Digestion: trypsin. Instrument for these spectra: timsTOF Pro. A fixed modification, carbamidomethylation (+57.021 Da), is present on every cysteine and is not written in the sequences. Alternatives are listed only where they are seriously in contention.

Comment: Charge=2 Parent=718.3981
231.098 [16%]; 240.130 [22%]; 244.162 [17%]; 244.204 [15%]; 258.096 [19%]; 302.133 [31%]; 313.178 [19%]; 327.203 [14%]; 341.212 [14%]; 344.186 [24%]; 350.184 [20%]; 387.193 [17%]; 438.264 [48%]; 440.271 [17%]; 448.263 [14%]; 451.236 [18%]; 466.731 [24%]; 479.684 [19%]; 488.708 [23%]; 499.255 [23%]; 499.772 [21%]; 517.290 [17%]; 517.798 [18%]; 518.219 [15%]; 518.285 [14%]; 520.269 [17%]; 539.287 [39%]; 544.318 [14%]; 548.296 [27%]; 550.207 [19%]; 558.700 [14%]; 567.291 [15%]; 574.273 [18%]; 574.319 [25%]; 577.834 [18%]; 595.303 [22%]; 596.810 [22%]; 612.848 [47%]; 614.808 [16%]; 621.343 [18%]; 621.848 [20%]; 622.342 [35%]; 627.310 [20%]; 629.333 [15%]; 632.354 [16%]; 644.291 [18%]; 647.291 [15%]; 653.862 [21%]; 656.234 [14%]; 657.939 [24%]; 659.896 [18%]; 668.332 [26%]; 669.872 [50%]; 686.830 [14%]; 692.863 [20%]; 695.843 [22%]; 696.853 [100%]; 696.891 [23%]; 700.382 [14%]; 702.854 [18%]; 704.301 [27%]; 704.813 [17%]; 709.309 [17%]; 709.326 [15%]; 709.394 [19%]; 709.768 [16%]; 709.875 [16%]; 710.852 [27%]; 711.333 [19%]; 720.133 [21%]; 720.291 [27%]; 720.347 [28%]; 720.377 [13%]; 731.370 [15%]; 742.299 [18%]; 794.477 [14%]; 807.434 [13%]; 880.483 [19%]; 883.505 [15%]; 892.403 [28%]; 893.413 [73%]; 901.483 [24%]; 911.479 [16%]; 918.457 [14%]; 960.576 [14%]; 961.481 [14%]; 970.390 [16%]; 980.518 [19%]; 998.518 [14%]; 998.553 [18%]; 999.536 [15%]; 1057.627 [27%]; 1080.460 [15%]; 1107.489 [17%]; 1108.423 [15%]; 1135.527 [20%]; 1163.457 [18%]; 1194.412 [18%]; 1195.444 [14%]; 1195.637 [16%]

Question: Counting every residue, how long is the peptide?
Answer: 14 residues in total.

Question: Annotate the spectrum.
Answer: {"y2 +PK": 244.162, "y3 +P": 341.212, "y4 +P": 438.264, "y9": 960.576, "y10 +P": 1057.627, "y11++ +P": 577.834, "y12++ +S": 621.343, "y13++ +P": 669.872, "b10": 998.553, "b10++": 499.772, "b11++ +P": 548.296, "b12++ +P": 596.810, "y12-NH3++": 612.848, "b9-NH3": 880.483, "b10-H2O": 980.518, "b11-H2O++": 539.287, "precursor-H2O++": 709.394, "precursor-NH3++": 709.875, "y12++ M+1": 621.848}

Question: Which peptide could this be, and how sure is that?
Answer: PPSPPPRPATPPPK
Confidence in the match: confident
Alternatives: none found